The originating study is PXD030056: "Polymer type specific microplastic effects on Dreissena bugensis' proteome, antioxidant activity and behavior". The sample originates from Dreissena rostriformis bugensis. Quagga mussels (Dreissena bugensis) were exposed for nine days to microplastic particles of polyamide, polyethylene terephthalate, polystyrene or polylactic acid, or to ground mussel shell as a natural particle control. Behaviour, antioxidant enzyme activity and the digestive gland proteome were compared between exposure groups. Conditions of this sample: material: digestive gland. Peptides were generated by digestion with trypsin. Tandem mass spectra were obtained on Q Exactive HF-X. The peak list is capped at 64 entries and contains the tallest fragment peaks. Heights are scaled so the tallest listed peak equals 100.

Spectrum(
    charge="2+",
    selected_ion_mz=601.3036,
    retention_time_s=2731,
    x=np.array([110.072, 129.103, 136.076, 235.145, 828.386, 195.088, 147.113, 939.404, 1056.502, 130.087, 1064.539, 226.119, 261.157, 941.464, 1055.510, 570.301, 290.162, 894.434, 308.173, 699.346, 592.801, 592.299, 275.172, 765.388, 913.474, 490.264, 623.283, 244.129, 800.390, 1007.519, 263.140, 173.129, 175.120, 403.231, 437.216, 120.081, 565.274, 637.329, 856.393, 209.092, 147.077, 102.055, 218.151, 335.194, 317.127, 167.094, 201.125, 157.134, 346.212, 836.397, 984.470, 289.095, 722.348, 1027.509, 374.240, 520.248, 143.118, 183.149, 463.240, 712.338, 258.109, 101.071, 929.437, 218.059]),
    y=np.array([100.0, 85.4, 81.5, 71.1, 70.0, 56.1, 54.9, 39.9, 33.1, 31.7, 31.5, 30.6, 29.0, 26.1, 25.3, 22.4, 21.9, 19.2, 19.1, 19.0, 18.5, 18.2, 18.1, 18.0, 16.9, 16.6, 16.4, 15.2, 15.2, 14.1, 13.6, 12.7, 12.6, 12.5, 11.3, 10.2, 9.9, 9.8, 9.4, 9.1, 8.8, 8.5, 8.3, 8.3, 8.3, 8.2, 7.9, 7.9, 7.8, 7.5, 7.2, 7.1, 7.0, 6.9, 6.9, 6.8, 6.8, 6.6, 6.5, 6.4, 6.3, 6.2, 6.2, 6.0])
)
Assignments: Imm-H (110.072), y1-H2O (129.103), b2 (195.088), y1 (147.113), y1-NH3 (130.087), y12 (1064.539), b3-H2O (290.162), y10 (894.434), b3 (308.173), precursor-H2O^2 iso1 (592.801), precursor-H2O^2 (592.299), y3 (275.172), y9 (765.388), y6 (490.264), y11 (1007.519), y5 (403.231), b4 (437.216), Imm-F (120.081), b6 (565.274), y7 (637.329), b9 (856.393), Imm-E (102.055), y2 (218.151), a2 (167.094), y2-NH3 (201.125), y4 (346.212), b7 (712.338), internal EGA (258.109)
Candidate: HGIEGAFSGAGAK
Assignment confidence: 99%
Modified residues: none
Elemental formula: C52H80N16O17
Theoretical neutral mass: 1200.5887 Da
Share of listed intensity explained: 48%
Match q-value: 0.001
From protein: Peptidase M20 dimerisation domain-containing protein (DPMN_000796, A0A9D4RS62)
Position in protein: 314-326
Observed mass: 1200.593 Da
Residues the ladder does not order: G5-A6